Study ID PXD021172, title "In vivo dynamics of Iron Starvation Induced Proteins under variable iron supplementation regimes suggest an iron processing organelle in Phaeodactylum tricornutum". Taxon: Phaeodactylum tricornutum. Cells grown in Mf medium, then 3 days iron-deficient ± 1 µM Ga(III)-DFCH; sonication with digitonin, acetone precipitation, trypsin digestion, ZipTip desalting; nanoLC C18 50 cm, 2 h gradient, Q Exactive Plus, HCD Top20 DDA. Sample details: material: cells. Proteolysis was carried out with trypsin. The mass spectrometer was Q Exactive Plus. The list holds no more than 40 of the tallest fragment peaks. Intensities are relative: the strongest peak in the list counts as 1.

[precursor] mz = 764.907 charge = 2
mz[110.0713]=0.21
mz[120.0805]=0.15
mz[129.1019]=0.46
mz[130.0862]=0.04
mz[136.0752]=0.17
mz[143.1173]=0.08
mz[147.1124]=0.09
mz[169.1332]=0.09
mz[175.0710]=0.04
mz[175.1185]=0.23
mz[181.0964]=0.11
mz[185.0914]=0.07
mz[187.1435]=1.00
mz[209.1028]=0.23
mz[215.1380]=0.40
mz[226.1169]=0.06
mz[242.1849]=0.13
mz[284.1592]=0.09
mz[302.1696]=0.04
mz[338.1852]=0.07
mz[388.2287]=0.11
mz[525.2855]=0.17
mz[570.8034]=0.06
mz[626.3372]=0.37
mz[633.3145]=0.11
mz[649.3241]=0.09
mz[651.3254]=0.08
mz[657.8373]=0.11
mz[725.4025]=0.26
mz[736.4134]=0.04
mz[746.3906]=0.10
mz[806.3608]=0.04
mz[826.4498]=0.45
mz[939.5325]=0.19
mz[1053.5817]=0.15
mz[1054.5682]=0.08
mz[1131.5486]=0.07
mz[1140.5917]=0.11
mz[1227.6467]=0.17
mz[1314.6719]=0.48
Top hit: TISSSNLTVTHNVR, probability 99%
Mods: none; Theoretical neutral mass: 1527.8005 Da; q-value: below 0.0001; Measured neutral mass: 1527.799 Da
Interpreted peaks: 175.1185: y1, 388.2287: y3, 525.2855: y4, 626.3372: y5, 725.4025: y6, 826.4498: y7, 939.5325: y8, 1053.5817: y9, 570.8034: y10²⁺, 1227.6467: y11, 1314.6719: y12, 657.8373: y12²⁺, 215.1380: b2, 302.1696: b3, 649.3241: y12-NH3²⁺, 284.1592: b3-H2O, 187.1435: a2, 175.0710: SS internal, 110.0713: imm. H